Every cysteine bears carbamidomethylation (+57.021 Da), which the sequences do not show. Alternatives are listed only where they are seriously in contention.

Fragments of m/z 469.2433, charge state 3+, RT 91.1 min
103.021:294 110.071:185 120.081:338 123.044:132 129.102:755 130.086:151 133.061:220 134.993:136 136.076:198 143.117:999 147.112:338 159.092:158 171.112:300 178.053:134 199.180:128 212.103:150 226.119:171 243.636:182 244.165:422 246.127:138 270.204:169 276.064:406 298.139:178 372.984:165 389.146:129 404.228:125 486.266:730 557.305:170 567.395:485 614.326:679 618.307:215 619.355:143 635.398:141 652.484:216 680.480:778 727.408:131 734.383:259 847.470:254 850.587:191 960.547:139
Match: AVDCLLDSKWAK, confident
Modifications: only the fixed ones | Monoisotopic mass: 1404.7071 Da | Error: +0.7 ppm | Intensity explained: 35% | From protein: Translocation protein SEC62 (SEC62, Q99442) | Organism: Homo sapiens | Precursor neutral mass: 1404.708 Da | Stretches of unproven order: A1-V2, D3-C4, S8-K9, W10-A11
Fragment annotation: 129.102 -> y1-18 | 130.086 -> y1-17 | 143.117 -> a2 | 147.112 -> y1 | 159.092 -> immonium W | 171.112 -> b2 | 389.146 -> int(DCL) | 404.228 -> y3 | 618.307 -> y10^2 | 619.355 -> y5 | 734.383 -> y6 | 847.470 -> y7 | 960.547 -> y8
Likely interfering peptide: VLRVVLLGAPNAGK, charge 3, m/z 469.63; its peaks: 486.266 -> y5 | 557.305 -> y6 | 567.395 -> b5 | 614.326 -> y7 | 680.480 -> b6 | 727.408 -> y8 | 850.587 -> b8

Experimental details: Species in the dataset: Homo sapiens and Mus musculus. The digest was prepared with trypsin. Mass spectrometer used: Q Exactive.